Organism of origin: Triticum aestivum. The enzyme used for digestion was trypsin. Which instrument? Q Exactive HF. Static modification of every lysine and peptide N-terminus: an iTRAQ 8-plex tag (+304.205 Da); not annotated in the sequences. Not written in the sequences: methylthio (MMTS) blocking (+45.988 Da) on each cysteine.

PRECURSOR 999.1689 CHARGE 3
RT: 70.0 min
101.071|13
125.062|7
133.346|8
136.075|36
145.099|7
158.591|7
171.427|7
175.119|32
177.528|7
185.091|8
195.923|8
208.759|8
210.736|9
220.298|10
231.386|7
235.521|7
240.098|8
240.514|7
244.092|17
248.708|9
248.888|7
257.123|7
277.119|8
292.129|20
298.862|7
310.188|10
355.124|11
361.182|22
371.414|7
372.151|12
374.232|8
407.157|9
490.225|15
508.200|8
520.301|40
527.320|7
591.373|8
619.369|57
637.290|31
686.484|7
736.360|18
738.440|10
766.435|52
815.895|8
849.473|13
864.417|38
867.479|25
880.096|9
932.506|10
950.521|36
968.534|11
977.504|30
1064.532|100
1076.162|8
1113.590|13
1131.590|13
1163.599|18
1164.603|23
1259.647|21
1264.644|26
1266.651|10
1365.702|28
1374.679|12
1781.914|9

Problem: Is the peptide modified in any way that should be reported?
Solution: No modifications to list.

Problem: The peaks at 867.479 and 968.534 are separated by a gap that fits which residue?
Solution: The spacing comes out at 101.055. That corresponds to threonine (T), residue mass 101.048.

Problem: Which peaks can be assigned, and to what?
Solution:
mz,ion
175.119,y1+
361.182,y3+
490.225,y4+
637.290,y5+
736.360,y6+
864.417,y7+
977.504,y8+
1064.532,y9+
1163.599,y10+
1264.644,y11+
1365.702,y12+
520.301,b2+
619.369,b3+
766.435,b4+
867.479,b5+
968.534,b6+
1131.590,b7+
1259.647,b8+
1374.679,b9+
849.473,b5-H2O+
950.521,b6-H2O+
1113.590,b7-H2O+
591.373,a3+
738.440,a4+
244.092,int. QD
257.123,int. QQ
277.119,int. FE
292.129,int. YQ
372.151,int. QDQ
407.157,int. YQD
508.200,int. TYQD
101.071,immonium Q
136.075,immonium Y
1164.603,y10+ iso1

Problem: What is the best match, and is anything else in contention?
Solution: {"SQVFTTYQDQQTTVSIQVFEGER": "99%"}

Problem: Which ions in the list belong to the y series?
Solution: y1, y3, y4, y5, y6, y7, y8, y9, y10, y11 and y12.

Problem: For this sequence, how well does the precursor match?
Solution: A theoretical m/z of 999.1699 puts the error at -1.0 ppm.

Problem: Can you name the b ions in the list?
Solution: b2, b3, b4, b5, b6, b7, b8 and b9.